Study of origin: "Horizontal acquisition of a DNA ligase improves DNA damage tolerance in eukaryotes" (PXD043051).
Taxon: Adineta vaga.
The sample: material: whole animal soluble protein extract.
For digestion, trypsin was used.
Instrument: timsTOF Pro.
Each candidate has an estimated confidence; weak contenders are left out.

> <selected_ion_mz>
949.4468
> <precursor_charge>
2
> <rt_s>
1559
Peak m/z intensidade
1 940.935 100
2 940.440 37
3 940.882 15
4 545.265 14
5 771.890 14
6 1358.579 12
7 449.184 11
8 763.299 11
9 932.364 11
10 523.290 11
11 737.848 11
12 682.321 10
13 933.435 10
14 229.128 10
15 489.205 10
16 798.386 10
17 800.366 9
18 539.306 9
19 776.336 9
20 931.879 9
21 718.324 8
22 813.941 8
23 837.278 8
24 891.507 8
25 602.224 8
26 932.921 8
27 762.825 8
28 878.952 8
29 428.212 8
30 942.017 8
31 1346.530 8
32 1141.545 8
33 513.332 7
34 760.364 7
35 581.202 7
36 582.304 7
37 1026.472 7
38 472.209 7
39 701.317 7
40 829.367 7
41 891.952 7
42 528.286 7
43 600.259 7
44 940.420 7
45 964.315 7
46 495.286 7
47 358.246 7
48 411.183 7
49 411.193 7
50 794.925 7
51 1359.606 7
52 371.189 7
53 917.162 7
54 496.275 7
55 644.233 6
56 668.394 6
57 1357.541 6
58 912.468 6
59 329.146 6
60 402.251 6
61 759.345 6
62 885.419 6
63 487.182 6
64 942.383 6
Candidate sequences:
1) QAVELGC[Carbamidomethyl]NQTEEHNLR, 0.90
Mods: carbamidomethylation on C7
Calculated monoisotopic mass: 1896.8748 Da
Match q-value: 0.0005
Measured neutral mass: 1896.879 Da
Residues the ladder does not order: A2-V3, L5-E12, N14-R16
Marked peaks: y3 = 402.251; y4 = 539.306; y13++ = 800.366; y15++ = 885.419; b4 = 428.212; b12 = 1359.606; b4-NH3 = 411.183; b5-H2O = 523.290; p-H2O++ = 940.440; p-NH3++ = 940.935